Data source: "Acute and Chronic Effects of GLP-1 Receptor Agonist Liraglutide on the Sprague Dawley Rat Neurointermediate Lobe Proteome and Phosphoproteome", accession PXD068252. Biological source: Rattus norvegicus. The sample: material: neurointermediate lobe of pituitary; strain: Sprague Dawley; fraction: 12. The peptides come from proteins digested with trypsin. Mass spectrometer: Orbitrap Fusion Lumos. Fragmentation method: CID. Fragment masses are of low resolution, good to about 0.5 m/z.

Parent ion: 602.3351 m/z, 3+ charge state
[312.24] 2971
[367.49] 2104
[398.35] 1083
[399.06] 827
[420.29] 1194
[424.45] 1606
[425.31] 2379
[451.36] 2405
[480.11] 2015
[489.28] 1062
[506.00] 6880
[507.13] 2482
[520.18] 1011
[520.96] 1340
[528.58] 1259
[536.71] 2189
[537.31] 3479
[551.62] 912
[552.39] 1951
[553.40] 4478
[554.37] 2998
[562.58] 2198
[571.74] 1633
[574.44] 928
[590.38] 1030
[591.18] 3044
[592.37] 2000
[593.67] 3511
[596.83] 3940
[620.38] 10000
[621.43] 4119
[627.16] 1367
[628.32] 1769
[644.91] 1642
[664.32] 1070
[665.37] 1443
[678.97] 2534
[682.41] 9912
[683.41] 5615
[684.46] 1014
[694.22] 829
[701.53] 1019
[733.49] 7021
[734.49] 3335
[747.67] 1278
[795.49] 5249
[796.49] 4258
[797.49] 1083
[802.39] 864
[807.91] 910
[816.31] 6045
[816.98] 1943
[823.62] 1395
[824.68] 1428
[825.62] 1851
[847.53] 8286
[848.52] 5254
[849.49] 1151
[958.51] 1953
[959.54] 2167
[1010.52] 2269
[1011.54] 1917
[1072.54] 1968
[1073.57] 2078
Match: [TMTpro]-N[Deamidated]SLINYLEQIHR - 98%
Formula: C74[13C]7H130N20[15N]2O24
Calculated monoisotopic mass: 1803.9804 Da
Mass error: +1.7 ppm
Explained intensity: 60%
Bond coverage: 10 of 11
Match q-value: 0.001
Protein: Carboxypeptidase E (Cpe, P15087)
Observed mass: 1803.983 Da
Annotation: [(620.38, "b3"), (682.41, "y5"), (847.53, "b5"), (733.49, "b4"), (506.00, "b6(2+)"), (816.31, "b11(2+)"), (683.41, "y5 13C"), (848.52, "b5 13C"), (795.49, "y6"), (553.40, "y4"), (621.43, "b3 13C"), (593.67, "y9(2+)"), (734.49, "b4 13C"), (312.24, "y2"), (425.31, "y3"), (1010.52, "b6"), (562.58, "b7(2+)"), (480.11, "y7(2+)"), (1072.54, "y8"), (958.51, "y7"), (665.37, "y5-17"), (627.16, "b8(2+)"), (747.67, "b10(2+)"), (420.29, "b1"), (398.35, "y6(2+)"), (489.28, "b2-18")]